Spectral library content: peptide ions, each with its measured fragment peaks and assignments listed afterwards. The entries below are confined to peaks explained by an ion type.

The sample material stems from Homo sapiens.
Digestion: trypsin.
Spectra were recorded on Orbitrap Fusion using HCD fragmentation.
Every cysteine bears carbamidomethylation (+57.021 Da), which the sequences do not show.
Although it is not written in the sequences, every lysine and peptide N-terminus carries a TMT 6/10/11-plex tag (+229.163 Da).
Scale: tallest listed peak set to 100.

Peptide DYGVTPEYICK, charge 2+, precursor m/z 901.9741
136.075	3	imm Y
227.103	4	int. PE
230.170	44	tag ion
345.197	35	b1
376.275	23	y1
390.166	4	int. PEY
480.265	10	a2
508.260	15	b2
536.306	44	y2
565.282	30	b3
636.355	23	a4
649.391	19	y3
664.350	56	b4
737.401	7	a5
747.386	10	b5-H2O
765.398	60	b5
812.454	22	y4
892.967	14	precursor-H2O++
941.498	6	y5
963.499	4	a7
991.493	21	b7
1038.549	100	y6
1126.557	6	a8
1139.597	37	y7
1154.557	18	b8
1238.662	9	y8
1267.639	15	b9
1295.687	16	y9
1427.678	5	b10
1458.751	18	y10
Match probability: 0.99

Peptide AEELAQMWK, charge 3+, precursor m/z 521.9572
101.071	9	imm Q
102.055	1	imm E
104.053	13	imm M
159.092	18	imm W
200.103	8	int. AQ
230.170	10	tag ion
273.168	15	y2-NH3++
273.213	1	a1
281.681	3	y2++
290.132	3	int. MW-CO
301.207	3	b1
318.127	1	int. MW
347.201	2	y3++
376.276	61	y1
402.255	2	a2
430.250	8	b2
531.298	6	a3
541.282	1	b3-H2O
545.328	2	y2-NH3
559.293	75	b3
562.355	100	y2
644.382	9	a4
654.368	3	b4-H2O
672.377	89	b4
693.396	50	y3
715.420	5	a5
725.406	1	b5-H2O
743.415	57	b5
804.429	15	y4-NH3
821.455	9	y4
843.478	8	a6
871.473	45	b6
875.465	1	y5-NH3
892.495	2	y5
974.519	1	a7
985.485	1	b7-NH3
1002.513	6	b7
Match probability: 0.99

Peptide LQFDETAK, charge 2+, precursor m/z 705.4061
120.081	9	imm F
230.170	100	tag ion
315.259	29	a1
343.254	56	b1
376.276	42	y1
443.319	6	a2
447.313	21	y2
471.313	43	b2
548.361	29	y3
590.386	7	a3
618.382	12	b3
659.393	6	y4-H2O
677.404	57	y4
696.401	18	precursor-H2O++
696.897	27	precursor-NH3++
733.409	64	b4
792.431	29	y5
834.456	5	a5
862.453	22	b5
939.500	44	y6
963.500	20	b6
1034.535	17	b7
1049.548	7	y7-H2O
1050.537	13	y7-NH3
1067.557	46	y7
Match probability: 0.99

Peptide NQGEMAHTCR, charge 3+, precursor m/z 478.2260
102.055	11	imm E
104.053	21	imm M
110.071	35	imm H
112.087	2	imm R-NH3
175.119	10	y1
181.108	2	int. AH-CO
187.071	3	int. GE
209.104	4	int. AH
230.170	5	tag ion
239.114	3	int. HT
262.085	2	int. TC
278.126	15	y4-H2O++
287.132	29	y4++
313.645	6	y5-H2O++
318.124	3	y2-NH3
322.650	8	y5++
335.150	10	y2
340.143	2	int. MAH
344.213	13	b1
388.171	5	y6++
418.188	2	y3-H2O
419.170	4	y3-NH3
436.197	57	y3
444.277	3	a2
472.222	10	precursor-H2O+++
472.272	14	b2
499.239	2	b7++
501.299	2	a3
512.267	6	b3-NH3
529.294	38	b3
536.720	2	y9-NH3++
555.246	7	y4-H2O
556.229	6	y4-NH3
573.257	62	y4
626.284	4	y5-H2O
627.267	3	y5-NH3
630.341	20	a4
641.310	5	b4-NH3
644.294	47	y5
658.336	100	b4
758.308	2	y6-NH3
761.383	8	a5
772.351	3	b5-NH3
775.335	21	y6
789.377	41	b5
832.420	7	a6
843.391	2	b6-NH3
860.414	27	b6
904.377	5	y7
961.399	5	y8
Match probability: 0.99